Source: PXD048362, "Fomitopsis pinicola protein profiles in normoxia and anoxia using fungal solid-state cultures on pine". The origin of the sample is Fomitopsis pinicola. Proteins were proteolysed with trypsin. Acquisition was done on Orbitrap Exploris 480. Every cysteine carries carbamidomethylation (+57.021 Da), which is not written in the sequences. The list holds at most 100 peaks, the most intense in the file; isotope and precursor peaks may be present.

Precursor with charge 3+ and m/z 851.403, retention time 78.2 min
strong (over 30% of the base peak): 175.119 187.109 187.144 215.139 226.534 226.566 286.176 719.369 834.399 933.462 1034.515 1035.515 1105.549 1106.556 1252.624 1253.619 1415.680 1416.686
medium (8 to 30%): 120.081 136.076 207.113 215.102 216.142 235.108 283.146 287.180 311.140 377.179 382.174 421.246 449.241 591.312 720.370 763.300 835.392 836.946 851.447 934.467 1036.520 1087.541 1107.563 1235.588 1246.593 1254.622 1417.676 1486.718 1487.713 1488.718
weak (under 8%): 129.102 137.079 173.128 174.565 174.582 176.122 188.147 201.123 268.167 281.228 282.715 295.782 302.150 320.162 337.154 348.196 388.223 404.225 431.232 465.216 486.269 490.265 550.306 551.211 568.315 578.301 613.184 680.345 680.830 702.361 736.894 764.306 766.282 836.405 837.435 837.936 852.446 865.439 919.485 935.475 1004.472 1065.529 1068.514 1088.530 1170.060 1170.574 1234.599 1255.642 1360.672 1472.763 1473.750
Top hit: DVSDGENYTVLLNQLKPDECSR (confidence 0.90)
Intensity explained: 11%
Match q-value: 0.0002
From protein: Fimbrin (FOMPIDRAFT_1026319, S8DKM7)
Location: 290-311
Measured neutral mass: 2551.187 Da
Order taken from the database: D1-V2, S3-D4, G5-Y8, T9-V10, N13-Q14, L15-K16, P17-S21
Fragment ions: y1 (175.119), y6 (763.300), y8 (1004.472), y10 (1246.593), y11²⁺ (680.345), y12 (1472.763), y12²⁺ (736.894), y14²⁺ (836.946), y18²⁺ (1068.514), b2 (215.102), a2 (187.109), imm. Y (136.076), imm. Y isotope (137.079), y1 isotope (176.122), y6 isotope (764.306)